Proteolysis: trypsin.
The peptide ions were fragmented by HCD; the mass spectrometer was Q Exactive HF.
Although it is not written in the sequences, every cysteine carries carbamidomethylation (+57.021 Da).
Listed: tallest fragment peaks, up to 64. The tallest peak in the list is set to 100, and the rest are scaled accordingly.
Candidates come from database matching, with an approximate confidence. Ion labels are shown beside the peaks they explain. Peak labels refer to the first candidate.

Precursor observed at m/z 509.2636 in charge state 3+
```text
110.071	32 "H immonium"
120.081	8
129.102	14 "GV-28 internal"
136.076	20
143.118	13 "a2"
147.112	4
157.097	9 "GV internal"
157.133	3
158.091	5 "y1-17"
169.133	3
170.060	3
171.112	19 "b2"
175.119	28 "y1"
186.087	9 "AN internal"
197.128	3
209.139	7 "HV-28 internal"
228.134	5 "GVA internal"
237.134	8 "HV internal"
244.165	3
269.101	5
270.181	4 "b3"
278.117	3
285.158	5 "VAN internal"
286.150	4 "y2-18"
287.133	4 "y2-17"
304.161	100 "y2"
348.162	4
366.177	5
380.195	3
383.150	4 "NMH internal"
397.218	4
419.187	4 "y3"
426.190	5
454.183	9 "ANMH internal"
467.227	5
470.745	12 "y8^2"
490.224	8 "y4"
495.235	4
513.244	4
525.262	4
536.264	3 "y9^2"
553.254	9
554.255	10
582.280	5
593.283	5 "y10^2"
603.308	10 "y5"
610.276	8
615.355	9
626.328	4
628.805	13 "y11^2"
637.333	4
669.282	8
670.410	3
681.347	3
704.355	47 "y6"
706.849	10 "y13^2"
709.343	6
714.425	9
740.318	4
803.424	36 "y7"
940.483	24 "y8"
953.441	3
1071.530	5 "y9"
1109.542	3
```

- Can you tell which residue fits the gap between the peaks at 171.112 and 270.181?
  A difference of 99.069 is observed; it matches valine (V), residue mass 99.068.

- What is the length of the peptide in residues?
  14 residues long.

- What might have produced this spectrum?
  LGVANMHVTLADER, near certain, 99%

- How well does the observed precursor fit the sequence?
  Calculated m/z: 509.2646; error: -1.9 ppm.

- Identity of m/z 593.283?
  Peak m/z 593.283 -> y10^2: the last 10 residues (NMHVTLADER), charge 2+.